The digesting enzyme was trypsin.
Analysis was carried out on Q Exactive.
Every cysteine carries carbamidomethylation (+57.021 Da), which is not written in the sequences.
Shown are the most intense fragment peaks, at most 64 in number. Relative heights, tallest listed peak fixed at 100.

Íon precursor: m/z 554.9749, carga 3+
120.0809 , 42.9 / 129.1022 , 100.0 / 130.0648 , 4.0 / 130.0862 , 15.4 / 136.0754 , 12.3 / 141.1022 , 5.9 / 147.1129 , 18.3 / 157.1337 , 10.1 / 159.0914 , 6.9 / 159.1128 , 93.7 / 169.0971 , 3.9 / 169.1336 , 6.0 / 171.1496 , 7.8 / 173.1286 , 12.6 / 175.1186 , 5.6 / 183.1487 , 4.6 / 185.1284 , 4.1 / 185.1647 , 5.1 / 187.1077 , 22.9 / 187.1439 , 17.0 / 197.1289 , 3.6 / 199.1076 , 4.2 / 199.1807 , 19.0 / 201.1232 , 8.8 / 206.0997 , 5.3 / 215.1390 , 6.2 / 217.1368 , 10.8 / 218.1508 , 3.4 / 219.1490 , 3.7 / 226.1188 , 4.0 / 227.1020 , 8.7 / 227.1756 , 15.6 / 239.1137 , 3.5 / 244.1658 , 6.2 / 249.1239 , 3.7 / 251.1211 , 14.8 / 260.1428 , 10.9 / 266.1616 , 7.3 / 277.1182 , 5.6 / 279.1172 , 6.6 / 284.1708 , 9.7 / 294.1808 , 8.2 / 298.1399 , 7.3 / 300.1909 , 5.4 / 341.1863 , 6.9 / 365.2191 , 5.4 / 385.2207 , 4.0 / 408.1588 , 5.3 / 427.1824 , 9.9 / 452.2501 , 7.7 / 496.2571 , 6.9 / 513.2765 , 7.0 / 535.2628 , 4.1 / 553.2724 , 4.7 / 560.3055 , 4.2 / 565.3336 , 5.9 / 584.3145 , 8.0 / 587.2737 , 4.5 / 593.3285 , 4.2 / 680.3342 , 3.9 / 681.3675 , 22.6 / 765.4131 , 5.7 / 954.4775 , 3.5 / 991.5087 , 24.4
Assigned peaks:
120.08  F immonium
129.10  y1-H2O+
130.09  y1-NH3+
147.11  y1+
159.11  a2+
169.10  b2-H2O+
187.11  b2+
294.18  y2+
298.14  int(PEA)
300.19  b3+
365.22  y3+
427.18  int(PEAE)
452.25  y4+
496.26  y9++
560.31  y10++
565.33  y5+
765.41  y7+
991.51  y9+
Peptide call: SVLLMKPEAELSAFK
Probability correct: 0.99
Competing matches: none found
Chemical formula: C76H127N17O22S; Monoisotopic mass: 1661.9062 Da; Matched intensity: 53%; Bond coverage: 10 of 14; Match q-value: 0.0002; Neutral mass: 1661.903 Da; Stretches of unproven order: S1-V2, L4-M5, P7-E8, A9-E10